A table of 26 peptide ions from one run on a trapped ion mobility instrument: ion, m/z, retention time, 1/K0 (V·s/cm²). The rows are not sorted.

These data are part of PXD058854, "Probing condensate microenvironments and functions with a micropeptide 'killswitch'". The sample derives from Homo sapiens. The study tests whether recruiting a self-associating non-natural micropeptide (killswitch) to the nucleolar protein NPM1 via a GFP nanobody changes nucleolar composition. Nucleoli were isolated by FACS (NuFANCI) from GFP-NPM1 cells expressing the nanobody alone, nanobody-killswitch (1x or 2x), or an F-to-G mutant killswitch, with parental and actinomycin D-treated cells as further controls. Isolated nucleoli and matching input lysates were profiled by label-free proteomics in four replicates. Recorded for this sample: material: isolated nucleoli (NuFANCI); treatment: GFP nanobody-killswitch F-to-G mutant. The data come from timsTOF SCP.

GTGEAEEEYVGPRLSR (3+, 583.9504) RT 24.2 min; 1/K0 = 0.872
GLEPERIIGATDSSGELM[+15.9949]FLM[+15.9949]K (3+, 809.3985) RT 45.6 min; 1/K0 = 0.944
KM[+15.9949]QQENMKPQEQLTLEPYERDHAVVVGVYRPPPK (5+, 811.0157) RT 32.9 min; 1/K0 = 1.043
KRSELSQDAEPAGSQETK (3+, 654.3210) RT 11.9 min; 1/K0 = 0.825
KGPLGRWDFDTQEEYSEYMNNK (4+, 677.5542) RT 38.3 min; 1/K0 = 0.906
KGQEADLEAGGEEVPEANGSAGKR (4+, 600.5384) RT 19.0 min; 1/K0 = 0.879
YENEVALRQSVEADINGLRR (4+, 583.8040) RT 38.4 min; 1/K0 = 0.847
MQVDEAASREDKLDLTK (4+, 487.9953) RT 24.8 min; 1/K0 = 0.791
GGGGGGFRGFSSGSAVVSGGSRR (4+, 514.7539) RT 23.5 min; 1/K0 = 0.832
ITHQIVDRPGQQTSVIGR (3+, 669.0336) RT 21.0 min; 1/K0 = 0.864
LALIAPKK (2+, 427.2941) RT 22.4 min; 1/K0 = 0.782
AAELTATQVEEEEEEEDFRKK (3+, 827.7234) RT 27.6 min; 1/K0 = 0.997
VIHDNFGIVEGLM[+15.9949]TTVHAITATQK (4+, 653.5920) RT 52.7 min; 1/K0 = 0.903
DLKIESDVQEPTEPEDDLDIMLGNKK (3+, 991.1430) RT 44.4 min; 1/K0 = 1.133
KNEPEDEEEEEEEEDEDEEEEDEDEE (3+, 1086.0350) RT 18.0 min; 1/K0 = 1.000
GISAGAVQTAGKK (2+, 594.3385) RT 14.1 min; 1/K0 = 0.946
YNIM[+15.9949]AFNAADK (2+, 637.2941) RT 29.0 min; 1/K0 = 0.918
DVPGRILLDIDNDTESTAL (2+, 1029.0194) RT 52.2 min; 1/K0 = 1.196
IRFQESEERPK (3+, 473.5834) RT 14.7 min; 1/K0 = 0.775
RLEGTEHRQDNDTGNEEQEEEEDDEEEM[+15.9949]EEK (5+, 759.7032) RT 13.0 min; 1/K0 = 0.988
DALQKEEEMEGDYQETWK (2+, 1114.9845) RT 32.7 min; 1/K0 = 1.251
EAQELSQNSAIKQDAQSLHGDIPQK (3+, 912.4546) RT 28.3 min; 1/K0 = 1.082
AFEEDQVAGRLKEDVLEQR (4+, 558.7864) RT 36.5 min; 1/K0 = 0.824
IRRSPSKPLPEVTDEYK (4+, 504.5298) RT 19.5 min; 1/K0 = 0.841
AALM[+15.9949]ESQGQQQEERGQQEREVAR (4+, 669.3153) RT 13.6 min; 1/K0 = 0.884
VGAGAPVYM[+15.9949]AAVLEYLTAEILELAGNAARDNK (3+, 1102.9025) RT 64.7 min; 1/K0 = 1.305